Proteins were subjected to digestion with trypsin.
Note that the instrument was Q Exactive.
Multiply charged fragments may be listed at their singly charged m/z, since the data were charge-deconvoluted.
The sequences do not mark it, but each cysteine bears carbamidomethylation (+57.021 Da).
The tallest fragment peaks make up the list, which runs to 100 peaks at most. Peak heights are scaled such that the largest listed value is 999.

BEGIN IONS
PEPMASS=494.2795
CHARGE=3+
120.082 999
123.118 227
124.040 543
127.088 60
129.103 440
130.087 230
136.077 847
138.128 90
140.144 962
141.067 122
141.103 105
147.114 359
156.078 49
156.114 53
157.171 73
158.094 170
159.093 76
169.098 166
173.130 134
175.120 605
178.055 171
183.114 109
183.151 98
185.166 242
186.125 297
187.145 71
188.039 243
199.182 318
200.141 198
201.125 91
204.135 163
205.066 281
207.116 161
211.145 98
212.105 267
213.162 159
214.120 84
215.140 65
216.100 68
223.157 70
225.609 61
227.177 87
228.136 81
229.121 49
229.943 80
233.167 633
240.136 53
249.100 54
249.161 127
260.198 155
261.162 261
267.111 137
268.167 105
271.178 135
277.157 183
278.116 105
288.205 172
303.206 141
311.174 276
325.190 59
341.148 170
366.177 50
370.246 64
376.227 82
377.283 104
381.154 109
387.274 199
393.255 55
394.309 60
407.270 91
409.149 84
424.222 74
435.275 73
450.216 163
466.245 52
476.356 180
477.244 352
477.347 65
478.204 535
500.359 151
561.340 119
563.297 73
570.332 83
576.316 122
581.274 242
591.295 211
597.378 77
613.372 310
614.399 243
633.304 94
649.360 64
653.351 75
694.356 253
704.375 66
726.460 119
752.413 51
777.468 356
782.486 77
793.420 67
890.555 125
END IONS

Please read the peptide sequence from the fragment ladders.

Taking the precursor at m/z 494.2795 with its charge of 3+, we get a neutral mass of 1479.817 Da.

y ladder, read from the C-terminal end, beginning with water plus a proton (19.018):
y1 175.120: +156.102 = R
y2 288.205: +113.085 = L/I
y3 387.274: +99.069 = V
y4 500.359: +113.085 = L/I
y5 614.399: +114.040 = N
y6 777.468: +163.069 = Y
y7 890.555: +113.087 = L/I
MH+ exceeds the last y ion by 590.27, corresponding to an unresolved gap

With a proton (1.007) as the starting point, the b ladder from the N-terminus reads:
b2 212.105: +211.098 = a gap consistent with N + P
b3 341.148: +129.043 = E
b4 478.204: +137.056 = H
b5 591.295: +113.091 = L/I
b6 704.375: +113.080 = L/I

Combined: [211.098 Da]EHLLYNLVLR. These steps give only the mass of each gap. Mass does not tell L from I, so L stands for either.

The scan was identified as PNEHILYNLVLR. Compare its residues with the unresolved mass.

Gap 211.098 -> PN (211.096)
Total: 1479.820 Da calculated, 1479.817 Da from the precursor.

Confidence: 0.99
Peaks accounted for: 175.120 is y1 +R | 288.205 is y2 +L | 387.274 is y3 +V | 500.359 is y4 +L | 614.399 is y5 +N | 777.468 is y6 +Y | 890.555 is y7 +L | 212.105 is b2 +PN | 341.148 is b3 +E | 478.204 is b4 +H | 591.295 is b5 +I | 704.375 is b6 +L | 158.094 is y1-17 | 271.178 is y2-17 | 370.246 is y3-17 | 597.378 is y5-17 | 450.216 is a4 | 563.297 is a5 | 381.154 is internal NEH | 136.077 is imm Y